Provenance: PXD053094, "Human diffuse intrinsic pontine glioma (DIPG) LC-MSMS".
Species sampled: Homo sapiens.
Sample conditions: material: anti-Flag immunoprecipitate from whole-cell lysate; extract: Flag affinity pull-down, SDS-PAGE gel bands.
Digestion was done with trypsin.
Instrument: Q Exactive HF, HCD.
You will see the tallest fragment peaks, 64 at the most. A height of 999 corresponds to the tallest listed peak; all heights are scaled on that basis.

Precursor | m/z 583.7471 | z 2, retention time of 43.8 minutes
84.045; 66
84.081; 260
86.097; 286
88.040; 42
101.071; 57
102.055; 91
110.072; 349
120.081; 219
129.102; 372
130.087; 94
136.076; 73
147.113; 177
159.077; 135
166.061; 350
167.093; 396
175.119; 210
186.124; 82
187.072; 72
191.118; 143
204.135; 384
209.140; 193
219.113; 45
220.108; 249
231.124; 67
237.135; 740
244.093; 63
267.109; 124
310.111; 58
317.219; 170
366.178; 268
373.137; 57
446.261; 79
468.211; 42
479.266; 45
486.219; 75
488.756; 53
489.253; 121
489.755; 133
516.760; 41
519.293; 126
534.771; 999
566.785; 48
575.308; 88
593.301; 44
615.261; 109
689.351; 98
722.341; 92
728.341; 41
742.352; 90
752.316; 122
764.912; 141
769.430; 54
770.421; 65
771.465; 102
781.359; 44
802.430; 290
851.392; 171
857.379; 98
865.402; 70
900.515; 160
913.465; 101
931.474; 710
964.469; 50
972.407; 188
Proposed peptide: [Carbamidomethyl]-HDDYFQER
Match probability: 0.55
Precursor neutral mass: 1165.480 Da
Identified fragments:
84.045 imm E-H2O
88.040 imm D
101.071 imm Q
102.055 imm E
110.072 imm H
120.081 imm F
136.076 imm Y
167.093 a1
175.119 y1
310.111 b2
742.352 y5
857.379 y6
972.407 y7